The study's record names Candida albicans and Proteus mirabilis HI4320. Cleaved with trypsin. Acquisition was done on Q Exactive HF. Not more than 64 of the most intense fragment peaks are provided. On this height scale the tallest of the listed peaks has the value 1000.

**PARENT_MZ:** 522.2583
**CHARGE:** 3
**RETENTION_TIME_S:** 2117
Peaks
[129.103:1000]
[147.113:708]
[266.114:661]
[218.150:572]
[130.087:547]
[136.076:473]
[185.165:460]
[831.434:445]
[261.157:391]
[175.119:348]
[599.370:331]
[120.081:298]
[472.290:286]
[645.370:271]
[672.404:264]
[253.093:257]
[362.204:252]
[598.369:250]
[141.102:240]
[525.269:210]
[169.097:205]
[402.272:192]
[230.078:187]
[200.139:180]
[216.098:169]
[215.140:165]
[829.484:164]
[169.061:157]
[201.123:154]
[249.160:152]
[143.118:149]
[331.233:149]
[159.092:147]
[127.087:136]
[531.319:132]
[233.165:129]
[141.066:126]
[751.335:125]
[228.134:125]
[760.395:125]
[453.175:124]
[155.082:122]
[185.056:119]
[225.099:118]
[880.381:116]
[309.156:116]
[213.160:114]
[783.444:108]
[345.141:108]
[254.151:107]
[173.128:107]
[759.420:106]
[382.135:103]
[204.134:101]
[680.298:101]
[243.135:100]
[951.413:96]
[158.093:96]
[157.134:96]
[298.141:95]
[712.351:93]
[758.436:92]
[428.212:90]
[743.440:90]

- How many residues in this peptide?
  Length: 15 residues.

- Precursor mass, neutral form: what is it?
  The m/z less the proton mass (1.00728), all multiplied by 3, is 1563.753 Da.

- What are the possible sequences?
  #1 EGPAEDHANIEAIAK (confidence 0.99)

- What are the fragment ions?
  - y1-H2O+, 129.103
- y1-NH3+, 130.087
- y1+, 147.113
- b2-H2O+, 169.061
- y2-H2O+, 200.139
- y2-NH3+, 201.123
- y2+, 218.150
- b3-H2O+, 266.114
- PAE internal, 298.141
- y3+, 331.233
- EDH internal, 382.135
- y4+, 402.272
- ANIE internal, 428.212
- AEDH internal, 453.175
- y5+, 531.319
- y7+, 758.436
- y8+, 829.484

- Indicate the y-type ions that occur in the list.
  y1, y2, y3, y4, y5, y7 and y8.